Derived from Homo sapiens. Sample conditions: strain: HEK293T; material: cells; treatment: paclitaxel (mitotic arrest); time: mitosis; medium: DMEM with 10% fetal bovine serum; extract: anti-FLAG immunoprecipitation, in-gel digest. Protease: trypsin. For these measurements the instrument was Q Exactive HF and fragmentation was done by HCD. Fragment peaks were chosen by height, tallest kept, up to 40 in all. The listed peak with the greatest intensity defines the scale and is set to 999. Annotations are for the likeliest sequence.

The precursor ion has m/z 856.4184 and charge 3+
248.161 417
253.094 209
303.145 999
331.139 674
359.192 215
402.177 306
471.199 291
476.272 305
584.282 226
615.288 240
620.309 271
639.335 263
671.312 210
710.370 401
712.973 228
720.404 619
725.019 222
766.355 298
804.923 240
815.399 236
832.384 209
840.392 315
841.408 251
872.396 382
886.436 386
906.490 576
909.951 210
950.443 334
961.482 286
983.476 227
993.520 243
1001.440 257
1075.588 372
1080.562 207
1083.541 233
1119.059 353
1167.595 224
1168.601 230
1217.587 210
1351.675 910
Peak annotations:
248.161 y2 +TK
476.272 y4 +VE
639.335 y5 +Y
710.370 y6 +A
906.490 y8 +PV
993.520 y9 +S
1080.562 y10 +S
1167.595 y11 +S
1351.675 y13 +PS
841.408 y16^2+ +DSK
909.951 y17^2+ +H
983.476 y18^2+ +F
1083.541 y20^2+ +SL
1119.059 y21^2+ +A
331.139 b2 +[Carbamidomethyl]-SW
402.177 b3 +A
886.436 b7
1001.440 b8 +D
359.192 y3-18
471.199 b4-18
584.282 b5-18
303.145 a2
253.094 HD internal
1168.601 y11 13C
Proposed peptide: [Carbamidomethyl]-SWASLFHDSKPSSSSPVAYVETK
Posterior probability: 0.60
Observed mass: 2566.233 Da